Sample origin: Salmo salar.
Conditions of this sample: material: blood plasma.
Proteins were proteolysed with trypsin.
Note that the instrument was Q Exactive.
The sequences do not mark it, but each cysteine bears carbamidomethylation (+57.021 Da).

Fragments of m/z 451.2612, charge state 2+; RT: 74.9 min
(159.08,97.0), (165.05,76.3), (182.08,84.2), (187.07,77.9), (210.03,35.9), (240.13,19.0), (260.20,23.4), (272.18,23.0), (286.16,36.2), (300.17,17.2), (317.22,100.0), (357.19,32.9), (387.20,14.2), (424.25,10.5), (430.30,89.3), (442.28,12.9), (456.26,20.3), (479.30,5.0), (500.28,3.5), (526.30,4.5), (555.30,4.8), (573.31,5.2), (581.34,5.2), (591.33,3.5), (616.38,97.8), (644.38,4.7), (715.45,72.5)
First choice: GEVWLGLK - 0.99
Modified residues: none; Molecular formula: C43H68N10O11; Cleavages seen: 5 of 7; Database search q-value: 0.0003; From protein: Fibrinogen alpha chain isoform X1 (fga, A0A1S3SBW9)
Peak annotations:
(159.08,97.0) a2, (165.05,76.3) unassigned, (182.08,84.2) unassigned, (187.07,77.9) b2, (210.03,35.9) unassigned, (240.13,19.0) unassigned, (260.20,23.4) y2, (272.18,23.0) internal WL-CO, (286.16,36.2) internal VW, (300.17,17.2) internal WL, (317.22,100.0) y3, (357.19,32.9) internal WLG, (387.20,14.2) unassigned, (424.25,10.5) unassigned, (430.30,89.3) y4, (442.28,12.9) unassigned, (456.26,20.3) internal VWLG, (479.30,5.0) unassigned, (500.28,3.5) unassigned, (526.30,4.5) unassigned, (555.30,4.8) unassigned, (573.31,5.2) unassigned, (581.34,5.2) unassigned, (591.33,3.5) unassigned, (616.38,97.8) y5, (644.38,4.7) unassigned, (715.45,72.5) y6